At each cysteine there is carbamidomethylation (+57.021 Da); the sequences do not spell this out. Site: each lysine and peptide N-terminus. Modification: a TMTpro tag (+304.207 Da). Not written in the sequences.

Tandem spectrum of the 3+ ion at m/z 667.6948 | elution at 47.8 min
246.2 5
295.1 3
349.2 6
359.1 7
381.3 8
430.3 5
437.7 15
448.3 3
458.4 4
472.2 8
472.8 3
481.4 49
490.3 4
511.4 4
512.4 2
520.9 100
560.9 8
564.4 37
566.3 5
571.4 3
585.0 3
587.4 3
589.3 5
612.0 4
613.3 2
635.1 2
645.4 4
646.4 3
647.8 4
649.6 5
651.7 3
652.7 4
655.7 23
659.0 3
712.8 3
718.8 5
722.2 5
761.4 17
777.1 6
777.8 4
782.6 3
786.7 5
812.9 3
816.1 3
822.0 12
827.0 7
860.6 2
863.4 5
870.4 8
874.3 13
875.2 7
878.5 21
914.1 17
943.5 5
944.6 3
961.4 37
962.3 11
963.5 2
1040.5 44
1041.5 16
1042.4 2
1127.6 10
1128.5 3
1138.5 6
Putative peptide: GQVGDLSPQQQEALAR
How sure: firm, 99%
Modified residues: only the fixed ones | Chemical formula: C78[13C]7H142N24[15N]2O29 | Theoretical neutral mass: 2000.0612 Da | Precursor error: +0.7 ppm | Intensity explained: 70% | Bonds covered: 9 of 15 | Source protein: SEC14-like protein 4 (Sec14l4, Q8R0F9) | Protein positions: 3-18 | Precursor neutral mass: 2000.063 Da | Order not fixed by the main ion series: G1-Q2, G4-D5, P8-E12
Peaks accounted for:
246.2  y2
359.1  y3
381.3  b5^2
430.3  y4
437.7  b6^2
481.4  b7^2
490.3  b2
520.9  y9^2
564.4  y10^2
589.3  b3
761.4  b5
822.0  b13^2
874.3  b6
875.2  b6 M+1
878.5  b14^2
914.1  b15^2
961.4  b7
962.3  b7 M+1
1040.5  y9
1041.5  y9 M+1
1127.6  y10
1128.5  y10 M+1

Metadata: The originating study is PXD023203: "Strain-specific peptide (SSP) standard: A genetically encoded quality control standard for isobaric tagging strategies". Origin (species): Mus musculus. The sample: material: liver; mixed channels: liver from 8 mouse strains (129S1/SvImJ, A/J, C57BL/6J, CAST/EiJ, NOD/ShiLtJ, NZO/HlLtJ, PWK/PhJ, WSB/EiJ). The protein sample was treated with trypsin for digestion. Spectra were acquired by CID fragmentation; the instrument was Orbitrap Eclipse. Fragments were measured at unit resolution, so match them within 0.5 m/z.